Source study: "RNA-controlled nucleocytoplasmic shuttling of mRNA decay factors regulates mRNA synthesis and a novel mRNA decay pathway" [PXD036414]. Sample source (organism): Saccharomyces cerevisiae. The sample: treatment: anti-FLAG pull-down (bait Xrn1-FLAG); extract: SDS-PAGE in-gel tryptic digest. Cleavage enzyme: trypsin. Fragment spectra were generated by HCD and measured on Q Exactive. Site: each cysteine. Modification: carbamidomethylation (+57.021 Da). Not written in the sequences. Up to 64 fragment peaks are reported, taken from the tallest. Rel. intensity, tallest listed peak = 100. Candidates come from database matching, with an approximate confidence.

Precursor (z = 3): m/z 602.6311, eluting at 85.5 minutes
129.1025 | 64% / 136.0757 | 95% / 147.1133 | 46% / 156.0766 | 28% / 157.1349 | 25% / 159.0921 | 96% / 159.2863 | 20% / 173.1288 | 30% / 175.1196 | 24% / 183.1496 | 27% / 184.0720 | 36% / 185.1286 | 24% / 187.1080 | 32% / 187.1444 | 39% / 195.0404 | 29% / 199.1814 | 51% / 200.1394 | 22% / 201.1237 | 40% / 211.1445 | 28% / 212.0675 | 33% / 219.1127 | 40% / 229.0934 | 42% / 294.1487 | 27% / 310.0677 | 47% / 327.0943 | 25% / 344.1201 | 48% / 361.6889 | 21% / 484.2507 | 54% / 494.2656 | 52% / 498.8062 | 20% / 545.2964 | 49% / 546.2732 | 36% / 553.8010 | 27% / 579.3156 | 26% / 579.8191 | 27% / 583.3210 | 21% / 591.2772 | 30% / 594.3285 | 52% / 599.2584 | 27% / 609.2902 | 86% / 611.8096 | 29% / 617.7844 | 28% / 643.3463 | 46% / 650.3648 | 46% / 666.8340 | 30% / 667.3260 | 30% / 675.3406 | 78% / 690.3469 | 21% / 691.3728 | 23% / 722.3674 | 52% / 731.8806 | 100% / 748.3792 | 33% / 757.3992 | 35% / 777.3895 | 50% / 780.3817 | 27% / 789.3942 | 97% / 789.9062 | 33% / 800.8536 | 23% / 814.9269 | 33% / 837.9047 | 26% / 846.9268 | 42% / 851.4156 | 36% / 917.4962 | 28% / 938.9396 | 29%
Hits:
1. NNDIQDRDLIDSLM[Oxidation]K 99%
Modified residues: oxidation on M14
Formula: C73H124N22O29S
Monoisotopic mass: 1804.8625 Da
Precursor mass error: +4.9 ppm
Intensity explained: 39%
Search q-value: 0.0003
Species: Saccharomyces cerevisiae
Observed mass: 1804.871 Da
Fragment ions: [(147.11, "y1+"), (294.15, "y2+"), (494.27, "y4+"), (609.29, "y5+"), (722.37, "y6+"), (361.69, "y6++"), (553.80, "y9++"), (675.34, "y11++"), (731.88, "y12++"), (789.39, "y13++"), (229.09, "b2+"), (344.12, "b3+"), (129.10, "y1-H2O+"), (545.30, "y5-CH4SO+"), (591.28, "y5-H2O+"), (666.83, "y11-NH3++"), (757.40, "y13-CH4SO++"), (780.38, "y13-H2O++"), (837.90, "y14-NH3++"), (212.07, "b2-NH3+"), (327.09, "b3-NH3+")]